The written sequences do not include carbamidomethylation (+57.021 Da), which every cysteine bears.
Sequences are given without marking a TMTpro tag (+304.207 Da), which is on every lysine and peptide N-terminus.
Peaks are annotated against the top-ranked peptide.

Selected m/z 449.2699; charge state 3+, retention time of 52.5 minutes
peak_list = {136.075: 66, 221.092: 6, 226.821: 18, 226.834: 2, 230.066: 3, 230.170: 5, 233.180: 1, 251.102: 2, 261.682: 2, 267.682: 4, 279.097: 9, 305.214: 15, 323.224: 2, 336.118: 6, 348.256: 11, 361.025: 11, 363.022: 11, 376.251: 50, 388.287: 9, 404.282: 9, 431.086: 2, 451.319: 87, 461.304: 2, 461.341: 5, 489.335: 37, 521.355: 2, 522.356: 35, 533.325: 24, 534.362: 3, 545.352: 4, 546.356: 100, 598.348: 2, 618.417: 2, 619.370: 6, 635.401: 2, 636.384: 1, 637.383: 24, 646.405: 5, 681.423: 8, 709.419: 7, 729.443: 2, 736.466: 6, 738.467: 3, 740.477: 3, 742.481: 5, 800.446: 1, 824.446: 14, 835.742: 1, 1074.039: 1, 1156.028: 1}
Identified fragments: 451.319 y1; 522.356 y2; 261.682 y2^2+; 637.383 y3; 800.446 y4; 376.251 b1; 489.335 b2; 546.356 b3; 709.419 b4; 824.446 b5; 619.370 y3-18; 348.256 a1; 461.341 a2; 681.423 a4; 221.092 internal GY; 251.102 internal YD-28; 279.097 internal YD; 336.118 internal GYD; 136.075 Y immonium; 305.214 intact tag
Candidate: ALGYDAK, confident
Modifications: only the fixed ones; Calculated monoisotopic mass: 1344.7898 Da; Error: -1.5 ppm; Bonds covered: 6 of 6; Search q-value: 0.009; From protein: HD-GYP hydrolase domain containing protein (Bd2325, Q6MKR0); Location: 181-187; Protein's organism: Bdellovibrio bacteriovorus; Neutral mass: 1344.788 Da

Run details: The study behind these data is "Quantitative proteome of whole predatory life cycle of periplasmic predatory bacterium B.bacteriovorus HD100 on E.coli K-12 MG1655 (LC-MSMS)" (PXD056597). The sample originates from Bdellovibrio bacteriovorus HD100. Recorded for this sample: strain: HD100 and K-12 MG1655; material: cell pellet; genotype: wild type; medium: Ca/HEPES buffer. Proteolytic enzyme: trypsin. Data were collected on Orbitrap Fusion Lumos.